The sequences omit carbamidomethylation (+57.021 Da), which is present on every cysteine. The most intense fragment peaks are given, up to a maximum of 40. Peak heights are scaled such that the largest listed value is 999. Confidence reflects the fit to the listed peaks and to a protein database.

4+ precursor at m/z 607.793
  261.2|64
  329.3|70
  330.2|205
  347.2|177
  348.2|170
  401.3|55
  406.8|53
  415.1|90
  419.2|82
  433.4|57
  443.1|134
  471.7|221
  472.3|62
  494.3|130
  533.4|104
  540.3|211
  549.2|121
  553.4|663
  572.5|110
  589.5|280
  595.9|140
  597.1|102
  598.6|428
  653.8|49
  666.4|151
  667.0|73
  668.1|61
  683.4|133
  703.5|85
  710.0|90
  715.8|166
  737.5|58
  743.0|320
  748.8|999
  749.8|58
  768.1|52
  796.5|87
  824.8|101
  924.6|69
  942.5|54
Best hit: AIVAHCEDNSLIYGGAMHEGKR
Est. probability: 90%
Modified residues: only the fixed ones; Molecular formula: C102H162N32O33S2; Calculated mass: 2427.1423 Da; Explained intensity: 44%; Bond coverage: 8 of 21; Protein match: Dihydroorotase (pyrC, P65905); Species: Staphylococcus aureus; Observed mass: 2427.143 Da
Marked peaks: 443.1: y8^2; 471.7: y9^2; 549.2: b10^2; 553.4: y10^2; 666.4: y12^2; 710.0: y13^2; 715.8: y19^3; 748.8: y20^3; 824.8: y15^2; 924.6: y9-H2O; 942.5: y9

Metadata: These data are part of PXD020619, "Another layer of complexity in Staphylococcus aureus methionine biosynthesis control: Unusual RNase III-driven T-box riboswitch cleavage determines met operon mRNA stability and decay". The sample originates from Staphylococcus aureus subsp. aureus str. Newman. Sample conditions: strain: Newman; material: cells; medium: chemically defined medium without methionine; treatment: methionine addition after methionine deprivation; dose: 10 mM methionine. Enzymatic digestion was performed using trypsin. Fragments were measured at unit resolution, so match them within 0.5 m/z.